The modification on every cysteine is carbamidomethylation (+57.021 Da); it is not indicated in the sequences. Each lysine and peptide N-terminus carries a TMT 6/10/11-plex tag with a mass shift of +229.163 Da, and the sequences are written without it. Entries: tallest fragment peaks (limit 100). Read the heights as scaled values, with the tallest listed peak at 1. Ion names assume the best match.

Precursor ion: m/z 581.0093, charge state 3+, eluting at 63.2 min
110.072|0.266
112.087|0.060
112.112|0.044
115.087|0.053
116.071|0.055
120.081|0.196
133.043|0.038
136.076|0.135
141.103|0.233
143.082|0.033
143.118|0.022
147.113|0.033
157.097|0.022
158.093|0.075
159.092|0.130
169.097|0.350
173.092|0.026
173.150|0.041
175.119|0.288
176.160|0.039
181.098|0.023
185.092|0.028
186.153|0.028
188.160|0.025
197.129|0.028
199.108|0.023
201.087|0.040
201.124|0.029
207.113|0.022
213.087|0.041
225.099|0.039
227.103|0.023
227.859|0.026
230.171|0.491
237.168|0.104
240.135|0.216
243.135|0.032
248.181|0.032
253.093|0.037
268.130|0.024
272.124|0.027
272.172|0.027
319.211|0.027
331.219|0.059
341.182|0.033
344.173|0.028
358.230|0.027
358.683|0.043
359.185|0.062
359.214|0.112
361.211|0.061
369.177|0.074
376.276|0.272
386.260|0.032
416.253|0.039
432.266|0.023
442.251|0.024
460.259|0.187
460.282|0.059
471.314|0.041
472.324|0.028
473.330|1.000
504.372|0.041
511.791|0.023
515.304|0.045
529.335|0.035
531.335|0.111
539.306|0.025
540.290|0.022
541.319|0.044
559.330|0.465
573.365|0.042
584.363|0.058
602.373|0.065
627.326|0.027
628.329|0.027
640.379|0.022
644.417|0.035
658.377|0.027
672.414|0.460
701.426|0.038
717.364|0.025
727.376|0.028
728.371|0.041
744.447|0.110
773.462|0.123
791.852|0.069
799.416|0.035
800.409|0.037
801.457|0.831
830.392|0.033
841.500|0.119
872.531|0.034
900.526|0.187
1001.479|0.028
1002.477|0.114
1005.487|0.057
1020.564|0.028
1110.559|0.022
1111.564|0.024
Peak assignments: 376.276 y1, 473.330 y2, 237.168 y2(2+), 602.373 y3, 744.447 y5, 841.500 y6, 359.214 b1, 460.259 b2, 559.330 b3, 672.414 b4, 801.457 b5, 900.526 b6, 584.363 y3-H2O, 442.251 b2-H2O, 541.319 b3-H2O, 331.219 a1, 432.266 a2, 531.335 a3, 644.417 a4, 773.462 a5, 872.531 a6, 115.087 int(AA-CO), 141.103 int(PA-CO), 143.082 int(AA), 169.097 int(PA), 173.092 int(AE-CO), 197.129 int(VP), 199.108 int(EP-CO), 201.087 int(AE), 201.124 int(TV), 227.103 int(EP), 240.135 int(PAA), 243.135 int(LE), 272.124 int(AAE), 369.177 int(PAAE), 230.171 tag ion
Best match: ETVLEVPAAEPK
Assignment confidence: firm, 99%
Formula: C73[13C]8H135N15[15N]2O24 | Calculated monoisotopic mass: 1740.0075 Da | Error: -0.8 ppm | Bonds covered: 10 of 11 | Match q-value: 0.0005 | Neutral mass: 1740.006 Da | Residues whose order the peaks leave open: none

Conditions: The origin of the sample is Drosophila melanogaster. Sample conditions: extract: iPOND streptavidin pull-down of EdU-labelled nascent chromatin; multiplexed conditions: EdU pulse and thymidine chase replicates. Cleavage enzyme: trypsin. Fragmentation technique: HCD.